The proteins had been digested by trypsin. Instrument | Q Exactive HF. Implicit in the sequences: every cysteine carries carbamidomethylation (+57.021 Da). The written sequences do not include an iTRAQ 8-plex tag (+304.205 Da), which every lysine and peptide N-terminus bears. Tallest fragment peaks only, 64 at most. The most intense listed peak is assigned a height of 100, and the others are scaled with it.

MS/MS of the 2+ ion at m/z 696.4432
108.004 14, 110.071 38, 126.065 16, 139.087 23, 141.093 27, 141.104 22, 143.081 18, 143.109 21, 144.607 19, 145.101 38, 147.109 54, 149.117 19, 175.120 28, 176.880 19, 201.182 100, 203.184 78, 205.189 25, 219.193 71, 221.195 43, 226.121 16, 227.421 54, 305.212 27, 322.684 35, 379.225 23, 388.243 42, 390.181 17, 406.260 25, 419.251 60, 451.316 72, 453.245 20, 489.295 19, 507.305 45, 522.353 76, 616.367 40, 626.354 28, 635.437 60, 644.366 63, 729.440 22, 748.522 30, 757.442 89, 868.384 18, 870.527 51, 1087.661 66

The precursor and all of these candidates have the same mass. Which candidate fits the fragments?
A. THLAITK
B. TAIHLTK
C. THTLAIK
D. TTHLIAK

TTHLIAK, candidate D.

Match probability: 99%
Ions assigned: Imm-H (110.071) | intact tag (305.212) | b4(2+) (379.225) | b1 (406.260) | y1 (451.316) | b2-18 (489.295) | b2 (507.305) | y2 (522.353) | a3 (616.367) | b3-18 (626.354) | y3 (635.437) | b3 (644.366) | y4 (748.522) | b4 (757.442) | b5 (870.527)